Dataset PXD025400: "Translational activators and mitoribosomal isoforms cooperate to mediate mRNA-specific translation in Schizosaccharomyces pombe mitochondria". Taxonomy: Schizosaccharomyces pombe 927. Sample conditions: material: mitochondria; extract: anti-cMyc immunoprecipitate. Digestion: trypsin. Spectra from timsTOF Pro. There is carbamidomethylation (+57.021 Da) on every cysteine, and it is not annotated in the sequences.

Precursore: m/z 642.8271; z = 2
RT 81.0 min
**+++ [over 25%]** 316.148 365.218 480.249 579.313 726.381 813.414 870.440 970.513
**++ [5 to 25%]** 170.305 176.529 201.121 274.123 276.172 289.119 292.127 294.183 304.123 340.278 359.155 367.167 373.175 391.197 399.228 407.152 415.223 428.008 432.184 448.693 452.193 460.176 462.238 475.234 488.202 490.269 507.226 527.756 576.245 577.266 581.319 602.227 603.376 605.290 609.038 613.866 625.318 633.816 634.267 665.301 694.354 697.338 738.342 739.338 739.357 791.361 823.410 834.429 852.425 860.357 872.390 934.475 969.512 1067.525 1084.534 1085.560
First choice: SLDVGSFVN(+0.98)AFK
Match confidence: 99%
Alternatives: none found
Mods: deamidation on N9 | Formula: C59H89N13O19 | Theoretical neutral mass: 1283.6398 Da | Precursor mass error: -0.1 ppm | Intensity explained: 61% | Cleavages seen: 9 of 11 | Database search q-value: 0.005 | Taxon: Schizosaccharomyces pombe
Identified fragments:
| m/z | ion |
|---|---|
| 294.18 | y2 |
| 365.22 | y3 |
| 480.25 | y4 |
| 579.31 | y5 |
| 726.38 | y6 |
| 813.41 | y7 |
| 870.44 | y8 |
| 969.51 | y9 |
| 1084.53 | y10 |
| 201.12 | b2 |
| 316.15 | b3 |
| 415.22 | b4 |
| 276.17 | y2-18 |
| 462.24 | y4-18 |
| 852.43 | y8-18 |
| 1067.53 | y10-17 |
| 633.82 | precursor-18(2+) |
| 292.13 | int. GSF |
| 359.16 | int. DVGS |
| 391.20 | int. VGSF |